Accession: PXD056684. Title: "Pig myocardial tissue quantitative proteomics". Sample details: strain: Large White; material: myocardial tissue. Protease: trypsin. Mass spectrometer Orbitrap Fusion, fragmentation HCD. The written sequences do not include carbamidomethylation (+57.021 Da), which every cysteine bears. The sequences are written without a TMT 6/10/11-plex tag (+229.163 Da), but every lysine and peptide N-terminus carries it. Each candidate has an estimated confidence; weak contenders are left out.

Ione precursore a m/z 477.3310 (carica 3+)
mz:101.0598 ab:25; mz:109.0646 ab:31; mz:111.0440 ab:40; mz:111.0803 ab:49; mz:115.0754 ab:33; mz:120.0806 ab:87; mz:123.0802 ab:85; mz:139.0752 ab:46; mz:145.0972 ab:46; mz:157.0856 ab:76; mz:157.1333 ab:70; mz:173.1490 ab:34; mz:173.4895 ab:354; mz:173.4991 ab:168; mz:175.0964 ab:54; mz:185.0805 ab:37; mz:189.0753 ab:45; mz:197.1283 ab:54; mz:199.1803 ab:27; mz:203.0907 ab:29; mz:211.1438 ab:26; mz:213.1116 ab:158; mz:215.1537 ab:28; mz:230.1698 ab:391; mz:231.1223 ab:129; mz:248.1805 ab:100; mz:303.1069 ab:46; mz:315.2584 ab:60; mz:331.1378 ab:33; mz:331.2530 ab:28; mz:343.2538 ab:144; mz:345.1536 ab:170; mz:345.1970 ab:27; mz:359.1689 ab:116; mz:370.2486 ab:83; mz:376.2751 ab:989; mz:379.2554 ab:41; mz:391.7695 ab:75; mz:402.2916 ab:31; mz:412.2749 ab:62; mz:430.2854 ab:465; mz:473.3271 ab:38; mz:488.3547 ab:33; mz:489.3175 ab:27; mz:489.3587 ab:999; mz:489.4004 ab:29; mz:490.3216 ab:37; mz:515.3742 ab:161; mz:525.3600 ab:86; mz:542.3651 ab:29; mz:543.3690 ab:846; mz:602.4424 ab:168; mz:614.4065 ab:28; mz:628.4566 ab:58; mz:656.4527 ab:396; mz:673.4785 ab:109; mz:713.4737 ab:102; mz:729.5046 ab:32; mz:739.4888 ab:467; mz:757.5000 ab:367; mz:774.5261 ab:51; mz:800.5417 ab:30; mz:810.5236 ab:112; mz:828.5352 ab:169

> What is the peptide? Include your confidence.
LSLLTAILK (0.99)

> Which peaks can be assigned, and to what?
- y2, 489.3587
- y1, 376.2751
- b3, 543.3690
- b5-H2O, 739.4888
- b2, 430.2854
- b4, 656.4527
- cleaved tag, 230.1698
- b5, 757.5000
- b6, 828.5352
- y3, 602.4424
- a3, 515.3742
- b1, 343.2538
- b6-H2O, 810.5236
- y4, 673.4785
- b3-H2O, 525.3600
- b2-H2O, 412.2749
- a1, 315.2584
- a4, 628.4566
- y5, 774.5261
- y5-NH3^2, 379.2554
- a5, 729.5046
- a2, 402.2916
- a6, 800.5417

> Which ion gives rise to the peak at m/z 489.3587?
m/z 489.3587 is due to y2, that is, the last 2 residues (LK), charge 1+.

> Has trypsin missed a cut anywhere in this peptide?
No, none.